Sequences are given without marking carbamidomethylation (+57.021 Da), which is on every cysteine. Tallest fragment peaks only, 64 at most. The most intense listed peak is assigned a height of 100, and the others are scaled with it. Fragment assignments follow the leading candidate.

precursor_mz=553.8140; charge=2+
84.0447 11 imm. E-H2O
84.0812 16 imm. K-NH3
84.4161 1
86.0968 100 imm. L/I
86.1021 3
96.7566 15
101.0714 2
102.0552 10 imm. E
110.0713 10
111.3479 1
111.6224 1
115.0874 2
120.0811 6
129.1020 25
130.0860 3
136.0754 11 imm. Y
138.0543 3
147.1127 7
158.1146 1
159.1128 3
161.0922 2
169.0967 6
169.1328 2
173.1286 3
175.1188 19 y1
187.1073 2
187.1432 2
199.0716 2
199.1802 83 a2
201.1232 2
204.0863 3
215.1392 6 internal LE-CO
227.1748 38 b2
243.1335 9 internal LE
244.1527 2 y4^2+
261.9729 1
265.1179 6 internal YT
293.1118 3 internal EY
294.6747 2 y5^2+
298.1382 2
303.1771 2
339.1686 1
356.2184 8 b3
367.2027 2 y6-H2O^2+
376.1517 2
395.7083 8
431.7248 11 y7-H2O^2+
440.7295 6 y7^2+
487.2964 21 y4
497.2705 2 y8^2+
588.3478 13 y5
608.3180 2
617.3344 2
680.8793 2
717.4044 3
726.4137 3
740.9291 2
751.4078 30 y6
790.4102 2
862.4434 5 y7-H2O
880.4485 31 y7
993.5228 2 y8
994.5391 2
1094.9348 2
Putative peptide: LLEYTPSKR
Confidence: very strong
Mods: none | Elemental formula: C50H83N13O15 | Error: +0.3 ppm | Matched intensity: 76% | Backbone bonds with an ion: 6 of 8 | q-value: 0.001 | Observed mass: 1105.613 Da

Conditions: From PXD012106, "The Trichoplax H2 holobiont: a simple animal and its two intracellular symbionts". Sample organism: Trichoplax sp. H2. Conditions of this sample: material: whole animals. Cleavage enzyme: trypsin. Run on Q Exactive, fragmented with HCD.